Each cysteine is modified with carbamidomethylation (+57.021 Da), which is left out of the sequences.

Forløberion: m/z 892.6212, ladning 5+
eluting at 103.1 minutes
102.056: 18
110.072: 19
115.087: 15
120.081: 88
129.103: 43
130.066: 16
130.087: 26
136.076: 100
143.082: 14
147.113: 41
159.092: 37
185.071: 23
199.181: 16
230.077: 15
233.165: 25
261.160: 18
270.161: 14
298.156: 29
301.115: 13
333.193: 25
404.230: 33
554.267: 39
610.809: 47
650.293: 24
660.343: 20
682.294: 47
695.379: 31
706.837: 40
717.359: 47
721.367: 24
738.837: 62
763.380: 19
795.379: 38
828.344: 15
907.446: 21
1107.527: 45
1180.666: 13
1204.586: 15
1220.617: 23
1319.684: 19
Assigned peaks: y1 at 147.11 | y2 at 333.19 | y3 at 404.23 | y6 at 717.36 | y11^2 at 682.29 | y12^2 at 738.84 | y13^2 at 795.38 | b2 at 143.08 | b7 at 721.37 | b8 at 907.45 | b10 at 1107.53 | b10^2 at 554.27 | b11 at 1220.62 | b11^2 at 610.81 | b12 at 1319.68 | b12^2 at 660.34 | y1-H2O at 129.10 | y1-NH3 at 130.09 | y11-CH4SO^2 at 650.29 | y12-CH4SO^2 at 706.84 | y13-CH4SO^2 at 763.38 | a2 at 115.09 | internal DN at 230.08 | internal FL-CO at 233.17 | internal FL at 261.16 | internal DNA at 301.12 | imm E at 102.06 | imm H at 110.07 | imm F at 120.08 | imm Y at 136.08 | imm W at 159.09
First choice: AAEQAHLWAELVFLYDKYEEYDNAIITM(ox)M(ox)NHPTDAWK (90%)
Modified residues: oxidation on M28 and oxidation on M29
Chemical formula: C203H292N48O62S2
Monoisotopic mass: 4458.0613 Da
Intensity explained: 86%
Protein: Clathrin heavy chain 1 (CLTC, Q00610)
Measured neutral mass: 4458.070 Da
Order not fixed by the main ion series: E3-L7, A9-E10, F13-A24, T27-H31, P32-D34

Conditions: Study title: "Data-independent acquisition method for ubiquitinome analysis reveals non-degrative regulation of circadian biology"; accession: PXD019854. The analysed material came from Homo sapiens. Sample details: strain: U2OS; material: cells; treatment: MG132 (proteasome inhibitor); dose: 10 µM; time: 4 h; medium: DMEM with 10% fetal bovine serum; extract: diGly (K-ε-GG) antibody enrichment; fraction: pool P1. Protease: trypsin. Note that the data were acquired on Q Exactive with HCD fragmentation.